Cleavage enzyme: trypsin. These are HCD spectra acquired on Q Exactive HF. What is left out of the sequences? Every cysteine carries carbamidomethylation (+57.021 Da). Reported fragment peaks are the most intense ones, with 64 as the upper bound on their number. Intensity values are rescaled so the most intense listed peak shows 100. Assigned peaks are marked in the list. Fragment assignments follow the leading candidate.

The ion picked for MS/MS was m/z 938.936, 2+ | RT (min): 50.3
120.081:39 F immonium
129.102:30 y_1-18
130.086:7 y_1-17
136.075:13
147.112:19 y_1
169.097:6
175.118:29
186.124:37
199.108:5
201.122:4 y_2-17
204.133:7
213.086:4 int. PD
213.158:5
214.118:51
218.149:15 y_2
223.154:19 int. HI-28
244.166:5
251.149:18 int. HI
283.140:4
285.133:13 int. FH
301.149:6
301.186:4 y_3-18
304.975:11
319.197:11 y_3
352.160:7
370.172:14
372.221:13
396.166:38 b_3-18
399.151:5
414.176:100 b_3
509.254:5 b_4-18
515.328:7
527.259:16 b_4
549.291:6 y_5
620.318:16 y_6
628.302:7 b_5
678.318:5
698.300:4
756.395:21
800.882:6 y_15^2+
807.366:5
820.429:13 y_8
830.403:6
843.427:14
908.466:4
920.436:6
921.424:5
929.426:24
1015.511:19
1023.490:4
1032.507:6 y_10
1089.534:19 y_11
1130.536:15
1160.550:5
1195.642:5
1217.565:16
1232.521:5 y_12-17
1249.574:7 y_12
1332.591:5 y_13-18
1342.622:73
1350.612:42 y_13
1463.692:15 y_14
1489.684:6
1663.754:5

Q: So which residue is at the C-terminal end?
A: Residue: lysine (K).

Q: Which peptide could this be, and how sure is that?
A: EFHITCGPDSLATETAK, 0.99

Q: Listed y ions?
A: y1, y2, y3, y5, y6, y8, y10, y11, y12, y13, y14 and y15.

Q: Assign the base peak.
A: m/z 414.176 is assigned as b_3, that is, the first 3 residues (EFH), charge 1+.

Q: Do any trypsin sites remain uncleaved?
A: None.